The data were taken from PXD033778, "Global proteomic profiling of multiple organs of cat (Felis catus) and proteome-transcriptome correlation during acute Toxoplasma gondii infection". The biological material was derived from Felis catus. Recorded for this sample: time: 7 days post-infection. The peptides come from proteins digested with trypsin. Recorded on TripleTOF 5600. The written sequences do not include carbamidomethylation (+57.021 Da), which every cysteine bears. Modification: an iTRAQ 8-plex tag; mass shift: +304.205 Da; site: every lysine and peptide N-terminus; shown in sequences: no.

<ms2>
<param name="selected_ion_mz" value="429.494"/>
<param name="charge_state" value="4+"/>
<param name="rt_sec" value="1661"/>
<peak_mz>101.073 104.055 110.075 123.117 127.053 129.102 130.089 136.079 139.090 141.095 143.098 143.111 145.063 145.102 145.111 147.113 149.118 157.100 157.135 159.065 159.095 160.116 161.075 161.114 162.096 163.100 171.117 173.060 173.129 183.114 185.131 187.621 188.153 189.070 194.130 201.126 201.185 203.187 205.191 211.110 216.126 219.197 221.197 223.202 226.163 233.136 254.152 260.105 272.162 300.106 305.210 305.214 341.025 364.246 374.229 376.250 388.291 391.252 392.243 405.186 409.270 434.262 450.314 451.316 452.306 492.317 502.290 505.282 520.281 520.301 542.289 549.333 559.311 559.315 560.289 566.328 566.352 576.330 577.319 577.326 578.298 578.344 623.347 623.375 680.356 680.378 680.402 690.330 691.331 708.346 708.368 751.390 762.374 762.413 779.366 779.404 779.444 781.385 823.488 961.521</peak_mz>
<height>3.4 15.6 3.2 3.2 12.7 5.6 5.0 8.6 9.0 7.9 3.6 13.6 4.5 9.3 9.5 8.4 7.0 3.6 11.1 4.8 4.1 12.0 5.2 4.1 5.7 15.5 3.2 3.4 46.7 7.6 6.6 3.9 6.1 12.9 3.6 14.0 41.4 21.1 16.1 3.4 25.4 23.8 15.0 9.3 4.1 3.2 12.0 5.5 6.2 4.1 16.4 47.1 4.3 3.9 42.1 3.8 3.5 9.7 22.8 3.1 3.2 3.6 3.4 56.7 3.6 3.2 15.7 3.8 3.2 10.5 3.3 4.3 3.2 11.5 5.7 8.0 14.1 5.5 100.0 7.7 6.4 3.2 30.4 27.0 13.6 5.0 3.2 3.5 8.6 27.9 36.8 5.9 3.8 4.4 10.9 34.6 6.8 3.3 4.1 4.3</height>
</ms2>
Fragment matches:
104.055 → imm M
226.163 → y1^2+
254.152 → internal-ALS-18
260.105 → internal-GMA
272.162 → internal-ALS
305.214 → intact tag
364.246 → a1
392.243 → b1
451.316 → y1
492.317 → a2
502.290 → b2-18
520.301 → b2
549.333 → a3
559.315 → b3-18
560.289 → b3-17
566.352 → y2
577.326 → b3
623.375 → y3
691.331 → b4-17
708.368 → b4
762.374 → b5-17
779.404 → b5
823.488 → y5
961.521 → b7-18
Match: SQGMALSLGDK
Match confidence: 99%
Also possible: none
Calculated mass: 1713.9545 Da
Backbone bonds with an ion: 9 of 10
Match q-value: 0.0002
Neutral mass: 1713.947 Da